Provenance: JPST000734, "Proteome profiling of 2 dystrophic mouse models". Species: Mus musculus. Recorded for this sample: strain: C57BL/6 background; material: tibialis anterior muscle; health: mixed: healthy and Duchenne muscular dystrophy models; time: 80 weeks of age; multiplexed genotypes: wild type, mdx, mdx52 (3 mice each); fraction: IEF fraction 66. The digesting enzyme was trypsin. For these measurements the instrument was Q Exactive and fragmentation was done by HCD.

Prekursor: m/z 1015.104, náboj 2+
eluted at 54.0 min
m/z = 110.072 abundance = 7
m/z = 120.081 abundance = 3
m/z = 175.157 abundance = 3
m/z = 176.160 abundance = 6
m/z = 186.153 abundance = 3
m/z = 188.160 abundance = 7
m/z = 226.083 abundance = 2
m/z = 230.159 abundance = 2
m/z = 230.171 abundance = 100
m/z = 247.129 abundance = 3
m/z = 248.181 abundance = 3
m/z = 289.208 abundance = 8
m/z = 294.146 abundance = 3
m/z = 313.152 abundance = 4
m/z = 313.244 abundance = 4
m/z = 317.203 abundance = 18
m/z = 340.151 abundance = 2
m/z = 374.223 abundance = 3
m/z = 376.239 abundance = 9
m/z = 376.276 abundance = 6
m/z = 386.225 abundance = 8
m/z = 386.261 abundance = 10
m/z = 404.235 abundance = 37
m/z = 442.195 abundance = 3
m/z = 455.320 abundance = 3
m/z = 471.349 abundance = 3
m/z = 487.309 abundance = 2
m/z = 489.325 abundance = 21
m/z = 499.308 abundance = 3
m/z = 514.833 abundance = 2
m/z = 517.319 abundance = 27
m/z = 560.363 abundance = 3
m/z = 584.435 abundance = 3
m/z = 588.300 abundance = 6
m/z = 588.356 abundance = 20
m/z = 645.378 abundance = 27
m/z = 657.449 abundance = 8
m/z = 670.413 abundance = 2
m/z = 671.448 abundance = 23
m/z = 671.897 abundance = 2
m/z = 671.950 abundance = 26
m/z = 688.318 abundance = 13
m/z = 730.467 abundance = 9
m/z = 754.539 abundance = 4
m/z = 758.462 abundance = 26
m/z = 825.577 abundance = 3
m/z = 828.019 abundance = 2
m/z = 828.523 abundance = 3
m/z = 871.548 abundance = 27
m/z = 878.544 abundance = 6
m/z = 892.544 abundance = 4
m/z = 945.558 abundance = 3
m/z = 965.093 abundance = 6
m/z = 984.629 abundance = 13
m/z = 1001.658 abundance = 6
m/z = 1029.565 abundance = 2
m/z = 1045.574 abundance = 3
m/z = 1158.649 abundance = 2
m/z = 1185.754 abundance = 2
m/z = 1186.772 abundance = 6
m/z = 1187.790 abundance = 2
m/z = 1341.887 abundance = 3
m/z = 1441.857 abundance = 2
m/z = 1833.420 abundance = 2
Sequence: [TMT6plex]-SSIAGLLLK[Succinyl]PTNEK[TMT6plex] (confidence 0.90)
PTMs: a TMT 6/10/11-plex tag on the N-terminus, succinylation on K9 and a TMT 6/10/11-plex tag on K14
Elemental formula: C85[13C]8H159N19[15N]2O28
Monoisotopic mass: 2028.1873 Da
Bond coverage: 9 of 13
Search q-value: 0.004
From protein: Plectin (Plec, Q9QXS1)
Protein positions: 2840-2853
Species: Mus musculus
Neutral mass: 2028.193 Da
Order not shown by the fragments: K9-E13
What each peak is:
whole tag 230.171
a1 289.208
PTN internal 313.152
b1 317.203
a2 376.239
y1 376.276
b2-H2O 386.225
b2 404.235
PTNE internal 442.195
y2-H2O 487.309
a3 489.325
b3-H2O 499.308
b3 517.319
a4 560.363
b4 588.356
b5 645.378
a6 730.467
b6 758.462
b7 871.548
b8 984.629
y6 1045.574
y7 1158.649
y10 1441.857